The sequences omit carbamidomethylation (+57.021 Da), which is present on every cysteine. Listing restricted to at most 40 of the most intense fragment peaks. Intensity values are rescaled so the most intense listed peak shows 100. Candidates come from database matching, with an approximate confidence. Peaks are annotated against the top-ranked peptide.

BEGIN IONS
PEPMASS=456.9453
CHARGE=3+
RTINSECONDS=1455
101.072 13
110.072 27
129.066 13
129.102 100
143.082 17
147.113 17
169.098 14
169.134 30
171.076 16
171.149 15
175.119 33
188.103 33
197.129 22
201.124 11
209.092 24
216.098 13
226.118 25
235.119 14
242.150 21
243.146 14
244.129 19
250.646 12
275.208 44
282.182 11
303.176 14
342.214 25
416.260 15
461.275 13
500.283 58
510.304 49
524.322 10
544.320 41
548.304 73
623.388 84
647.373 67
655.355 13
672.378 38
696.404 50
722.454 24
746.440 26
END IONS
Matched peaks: 147.113 y1 +K, 275.208 y2 +K, 461.275 y4 +AD, 548.304 y5 +S, 647.373 y6 +V, 746.440 y7 +V, 243.146 b2 +NK, 342.214 b3 +V, 510.304 b5 +PA, 623.388 b6 +I, 722.454 b7 +V, 129.102 y1-H2O, 226.118 b2-NH3, 282.182 internal PAI
Hits:
1. NKVPAIVVSADKK (0.99)
Precursor mass error: +0.3 ppm | Backbone bonds with an ion: 9 of 12 | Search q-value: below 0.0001 | From protein: Electron transfer flavoprotein subunit beta (etfB, Q1CZW6) | Residues: 155-167 | Species: Myxococcus xanthus | Measured neutral mass: 1367.814 Da | Stretches of unproven order: N1-K2, P4-A5, A10-D11

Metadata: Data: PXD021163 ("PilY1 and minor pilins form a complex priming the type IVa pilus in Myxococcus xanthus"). Sample: Myxococcus xanthus DK 1622. Sample details: strain: DK1622 derivative. Proteolysis was carried out with trypsin. Instrument of acquisition: Q Exactive.